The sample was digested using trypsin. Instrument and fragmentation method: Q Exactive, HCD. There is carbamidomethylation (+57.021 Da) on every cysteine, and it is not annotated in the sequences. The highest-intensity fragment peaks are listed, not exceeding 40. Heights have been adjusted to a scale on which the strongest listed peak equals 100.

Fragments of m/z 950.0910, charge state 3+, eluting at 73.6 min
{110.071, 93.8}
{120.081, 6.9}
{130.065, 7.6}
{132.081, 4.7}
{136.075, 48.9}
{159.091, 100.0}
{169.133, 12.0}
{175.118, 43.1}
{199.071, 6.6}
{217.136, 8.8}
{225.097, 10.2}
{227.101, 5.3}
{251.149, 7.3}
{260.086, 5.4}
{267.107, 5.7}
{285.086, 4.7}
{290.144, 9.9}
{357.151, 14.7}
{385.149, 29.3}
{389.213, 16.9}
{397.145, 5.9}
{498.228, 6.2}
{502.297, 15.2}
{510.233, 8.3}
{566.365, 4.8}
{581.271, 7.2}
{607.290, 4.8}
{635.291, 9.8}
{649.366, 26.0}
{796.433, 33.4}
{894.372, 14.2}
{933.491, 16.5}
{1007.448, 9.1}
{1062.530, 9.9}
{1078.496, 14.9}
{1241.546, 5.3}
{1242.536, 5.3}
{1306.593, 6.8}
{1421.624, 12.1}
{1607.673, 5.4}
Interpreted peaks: 175.12 (y1+), 290.14 (y2+), 389.21 (y3+), 502.30 (y4+), 649.37 (y5+), 796.43 (y6+), 933.49 (y7+), 1062.53 (y8+), 1306.59 (y10+), 1421.62 (y11+), 199.07 (b2+), 385.15 (b3+), 498.23 (b4+), 635.29 (b5+), 894.37 (b8+), 1007.45 (b9+), 1078.50 (b10+), 1241.55 (b11+), 357.15 (a3+), 225.10 (internal-HS), 251.15 (internal-LH), 260.09 (internal-SGD), 267.11 (internal-EH), 397.15 (internal-HSGD), 110.07 (immonium H), 120.08 (immonium F), 136.08 (immonium Y), 159.09 (immonium W)
First choice: (+26)-DGWLHSGDIAYWDEDEHFFIVDR 45%; else (+26)-DGWLHSGDLAYWDEDEHFFIVDR 45%; else other 10%
Mass alone cannot separate the I and L versions.
Observed mass: 2847.251 Da